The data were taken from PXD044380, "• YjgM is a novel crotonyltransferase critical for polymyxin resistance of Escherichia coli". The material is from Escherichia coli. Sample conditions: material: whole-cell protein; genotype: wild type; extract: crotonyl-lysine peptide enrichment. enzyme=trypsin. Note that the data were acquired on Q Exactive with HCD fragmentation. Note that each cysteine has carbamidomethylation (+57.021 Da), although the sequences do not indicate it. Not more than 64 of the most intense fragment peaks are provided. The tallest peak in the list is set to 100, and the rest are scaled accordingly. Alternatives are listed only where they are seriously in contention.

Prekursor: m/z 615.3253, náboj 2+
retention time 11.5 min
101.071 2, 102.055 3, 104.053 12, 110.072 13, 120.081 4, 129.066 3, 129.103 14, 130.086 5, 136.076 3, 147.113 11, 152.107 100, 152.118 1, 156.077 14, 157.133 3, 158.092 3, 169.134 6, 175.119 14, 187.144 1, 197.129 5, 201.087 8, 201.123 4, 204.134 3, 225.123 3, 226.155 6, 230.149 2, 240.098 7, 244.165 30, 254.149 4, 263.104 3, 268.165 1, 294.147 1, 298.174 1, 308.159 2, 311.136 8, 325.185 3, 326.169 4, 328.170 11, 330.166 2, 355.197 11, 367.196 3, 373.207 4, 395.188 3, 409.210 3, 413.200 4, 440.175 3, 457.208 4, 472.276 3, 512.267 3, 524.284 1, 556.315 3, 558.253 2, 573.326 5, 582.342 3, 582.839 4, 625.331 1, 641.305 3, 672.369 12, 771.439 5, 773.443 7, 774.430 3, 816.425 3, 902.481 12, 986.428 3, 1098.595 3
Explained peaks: y1 147.113 | y2 244.165 | y3 373.207 | y4 472.276 | y5 573.326 | y7 773.443 | y8 902.481 | y9 1098.595 | b2 328.170 | b3 457.208 | b4 558.253 | y1-H2O 129.103 | y1-NH3 130.086 | y2-H2O 226.155 | y3-H2O 355.197 | b2-NH3 311.136 | int(VEP-H2O) 308.159 | int(VEP) 326.169 | int(ETV) 330.166 | Imm-E 102.055 | Imm-M 104.053
Likeliest peptide: MK(cr)ETVTVEPK (confident, 99%)
Modified residues: crotonylation on K2
Formula: C54H92N12O18S
Bond coverage: 9 of 9
Source protein: Uridine kinase (udk, P0A8F6)
Protein positions: 103-112
Organism: Escherichia coli
Observed mass: 1228.636 Da